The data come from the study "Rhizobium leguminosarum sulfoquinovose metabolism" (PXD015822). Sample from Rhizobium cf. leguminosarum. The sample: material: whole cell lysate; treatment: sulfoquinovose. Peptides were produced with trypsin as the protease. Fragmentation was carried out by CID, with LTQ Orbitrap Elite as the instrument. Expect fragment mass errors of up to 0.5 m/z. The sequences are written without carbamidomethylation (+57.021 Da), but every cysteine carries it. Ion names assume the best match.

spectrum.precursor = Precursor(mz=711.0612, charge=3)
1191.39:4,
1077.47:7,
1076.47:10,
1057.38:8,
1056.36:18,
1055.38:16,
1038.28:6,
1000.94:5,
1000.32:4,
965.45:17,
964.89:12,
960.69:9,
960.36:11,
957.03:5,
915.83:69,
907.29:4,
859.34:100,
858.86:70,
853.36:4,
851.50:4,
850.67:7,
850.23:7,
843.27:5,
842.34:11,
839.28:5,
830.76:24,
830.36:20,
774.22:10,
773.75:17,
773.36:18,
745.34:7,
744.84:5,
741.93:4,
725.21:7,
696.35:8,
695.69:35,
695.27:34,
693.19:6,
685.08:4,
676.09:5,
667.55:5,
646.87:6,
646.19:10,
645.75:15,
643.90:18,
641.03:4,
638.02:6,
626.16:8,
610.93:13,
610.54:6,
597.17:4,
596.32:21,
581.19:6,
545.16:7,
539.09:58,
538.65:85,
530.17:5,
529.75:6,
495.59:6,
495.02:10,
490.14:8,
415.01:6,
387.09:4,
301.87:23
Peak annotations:
y_5 545.16
y_8 842.34
y_9²⁺ 490.14
y_10 1076.47
y_10²⁺ 538.65
y_11 1191.39
y_11²⁺ 596.32
y_12²⁺ 646.19
y_13²⁺ 695.69
y_14²⁺ 744.84
y_15²⁺ 773.36
y_16²⁺ 830.76
y_17²⁺ 859.34
y_18²⁺ 915.83
y_18³⁺ 610.93
y_19²⁺ 965.45
y_19³⁺ 643.90
b_3 301.87
b_4 415.01
b_11 1055.38
b_7-NH3 626.16
b_8-NH3 725.21
y_8 13C 843.27
y_10 13C 1077.47
Top candidate: MAVIGNGVVVDPHALIAEIGR, 99%
Calculated monoisotopic mass: 2130.1619 Da; Intensity explained: 55%; Backbone bonds with an ion: 13 of 20; Measured neutral mass: 2130.162 Da; Stretches of unproven order: M1-A2, A14-I16, A17-R21